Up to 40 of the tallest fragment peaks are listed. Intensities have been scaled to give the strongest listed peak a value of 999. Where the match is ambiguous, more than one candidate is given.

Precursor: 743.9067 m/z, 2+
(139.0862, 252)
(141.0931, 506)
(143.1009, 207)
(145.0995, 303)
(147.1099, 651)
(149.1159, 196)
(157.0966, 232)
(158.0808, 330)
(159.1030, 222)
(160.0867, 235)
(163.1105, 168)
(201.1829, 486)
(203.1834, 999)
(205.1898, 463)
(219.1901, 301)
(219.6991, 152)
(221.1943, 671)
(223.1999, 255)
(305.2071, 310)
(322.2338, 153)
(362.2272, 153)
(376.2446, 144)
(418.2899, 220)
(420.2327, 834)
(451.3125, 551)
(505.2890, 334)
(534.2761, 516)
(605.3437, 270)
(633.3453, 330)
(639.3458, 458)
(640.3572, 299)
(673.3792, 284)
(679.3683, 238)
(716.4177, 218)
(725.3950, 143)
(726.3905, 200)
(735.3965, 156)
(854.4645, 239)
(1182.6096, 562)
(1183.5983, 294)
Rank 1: [+304.2054]-DNVGC[+57.0215]SVK[+304.2054]
Reliability: 0.95
Mods: an iTRAQ 8-plex tag on the N-terminus, carbamidomethylation on C5 and an iTRAQ 8-plex tag on K8; Calculated mass: 1485.8071 Da; Error: -5.5 ppm; Bond coverage: 4 of 7; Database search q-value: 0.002; Peptide ends: one end was not made by the enzyme; Stretches of unproven order: G4-V7
Annotated peaks:
* 420.2327 = b(1)
* 451.3125 = y(1)
* 534.2761 = b(2)
* 633.3453 = b(3)
* 305.2071 = cleaved tag
* 605.3437 = a(3)
* 854.4645 = y(5)
* 735.3965 = parent-NH3^2+

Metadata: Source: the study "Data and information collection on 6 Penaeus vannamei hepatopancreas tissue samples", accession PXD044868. Organism: Penaeus vannamei. Conditions of this sample: material: hepatopancreas; treatment: white spot syndrome virus infection; time: 12 h post infection. Digested with trypsin. Data acquired on Q Exactive HF.